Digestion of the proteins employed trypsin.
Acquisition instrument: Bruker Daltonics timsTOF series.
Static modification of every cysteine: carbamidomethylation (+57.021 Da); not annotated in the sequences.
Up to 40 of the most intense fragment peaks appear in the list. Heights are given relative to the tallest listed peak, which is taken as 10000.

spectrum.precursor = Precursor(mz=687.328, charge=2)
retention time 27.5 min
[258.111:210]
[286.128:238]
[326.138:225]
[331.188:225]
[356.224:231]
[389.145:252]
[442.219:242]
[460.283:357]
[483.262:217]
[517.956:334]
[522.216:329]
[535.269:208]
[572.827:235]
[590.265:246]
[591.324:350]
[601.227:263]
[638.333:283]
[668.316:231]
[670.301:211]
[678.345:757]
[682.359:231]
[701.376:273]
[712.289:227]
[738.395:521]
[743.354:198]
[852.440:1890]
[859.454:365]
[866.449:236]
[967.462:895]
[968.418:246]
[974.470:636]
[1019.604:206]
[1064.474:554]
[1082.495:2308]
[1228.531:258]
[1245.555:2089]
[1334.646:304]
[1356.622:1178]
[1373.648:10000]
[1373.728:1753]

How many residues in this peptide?
Number of residues: 11.

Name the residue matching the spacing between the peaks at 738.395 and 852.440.
The gap amounts to 114.045; the matching residue is asparagine (N) at residue mass 114.043.

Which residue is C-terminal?
Arginine, symbol R.

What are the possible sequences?
1) KYDDNFMSVVR	0.99

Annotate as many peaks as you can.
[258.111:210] unknown
[286.128:238] unknown
[326.138:225] unknown
[331.188:225] unknown
[356.224:231] y3-NH3+
[389.145:252] unknown
[442.219:242] unknown
[460.283:357] y4+
[483.262:217] unknown
[517.956:334] unknown
[522.216:329] b4+
[535.269:208] unknown
[572.827:235] unknown
[590.265:246] unknown
[591.324:350] y5+
[601.227:263] unknown
[638.333:283] unknown
[668.316:231] unknown
[670.301:211] unknown
[678.345:757] unknown
[682.359:231] unknown
[701.376:273] unknown
[712.289:227] unknown
[738.395:521] y6+
[743.354:198] unknown
[852.440:1890] y7+
[859.454:365] unknown
[866.449:236] unknown
[967.462:895] y8+
[968.418:246] unknown
[974.470:636] unknown
[1019.604:206] unknown
[1064.474:554] y9-H2O+
[1082.495:2308] y9+
[1228.531:258] y10-NH3+
[1245.555:2089] y10+
[1334.646:304] unknown
[1356.622:1178] unknown
[1373.648:10000] p+
[1373.728:1753] unknown

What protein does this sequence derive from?
D-galactose/methyl-galactoside binding periplasmic protein MglB (mglB, P0AEE5, Escherichia coli), residues 34 to 44.

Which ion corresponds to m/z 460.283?
For m/z 460.283, the assignment is y4+: the last 4 residues (SVVR), charge 1+.

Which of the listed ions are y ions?
y4, y5, y6, y7, y8, y9 and y10.